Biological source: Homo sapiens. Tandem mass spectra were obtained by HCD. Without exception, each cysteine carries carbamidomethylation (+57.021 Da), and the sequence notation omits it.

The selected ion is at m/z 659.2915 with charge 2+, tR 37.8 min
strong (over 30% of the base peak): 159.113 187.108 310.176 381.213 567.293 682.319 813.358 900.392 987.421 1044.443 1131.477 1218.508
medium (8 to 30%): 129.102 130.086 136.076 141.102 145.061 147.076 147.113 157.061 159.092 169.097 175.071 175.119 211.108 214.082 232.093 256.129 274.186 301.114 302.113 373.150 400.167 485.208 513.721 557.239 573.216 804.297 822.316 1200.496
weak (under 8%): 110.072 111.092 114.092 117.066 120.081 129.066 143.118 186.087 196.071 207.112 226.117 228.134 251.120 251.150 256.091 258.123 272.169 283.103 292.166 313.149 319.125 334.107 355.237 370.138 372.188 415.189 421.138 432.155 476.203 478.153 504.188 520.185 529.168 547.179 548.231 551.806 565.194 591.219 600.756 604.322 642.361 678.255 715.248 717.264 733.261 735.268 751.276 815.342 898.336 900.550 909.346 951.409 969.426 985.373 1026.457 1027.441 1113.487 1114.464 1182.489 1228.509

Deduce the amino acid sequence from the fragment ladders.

From precursor m/z 659.2915 and charge 2+, the neutral mass comes to 1316.568 Da.

The y series goes from the C-terminus, and its starting value is water plus a proton (19.018):
y1 147.113: +128.095 = K
y2 310.176: +163.063 = Y
y3 381.213: +71.037 = A
y4 567.293: +186.080 = W
y5 682.319: +115.026 = D
y6 813.358: +131.039 = M
y7 900.392: +87.034 = S
y8 987.421: +87.029 = S
y9 1044.443: +57.022 = G
y10 1131.477: +87.034 = S
y11 1218.508: +87.031 = S
MH+ minus the last y ion: 99.07 = V

Matched to VSSGSSMDWAYK, 1316.571 Da calc.

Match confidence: 99%
Assignments: 117.066 internal SG-CO, 129.102 y1-H2O, 130.086 y1-NH3, 136.076 Y immonium, 145.061 internal SG, 147.076 internal SS-CO, 147.113 y1, 157.061 internal SS-H2O, 159.092 W immonium, 159.113 a2, 169.097 b2-H2O, 175.071 internal SS, 187.108 b2, 214.082 internal SSG-H2O, 232.093 internal SSG, 256.129 b3-H2O, 258.123 internal WA, 292.166 y2-H2O, 302.113 internal DW, 310.176 y2, 313.149 b4-H2O, 319.125 internal SSGS, 334.107 internal SMD, 373.150 internal DWA, 381.213 y3, 421.138 internal SSMD, 485.208 y8-H2O++, 504.188 internal MDWA, 513.721 y9-H2O++, 520.185 internal SMDW, 557.239 y10-H2O++, 567.293 y4, 600.756 y11-H2O++, 682.319 y5, 813.358 y6, 900.392 y7, 987.421 y8, 1044.443 y9, 1131.477 y10, 1200.496 y11-H2O, 1218.508 y11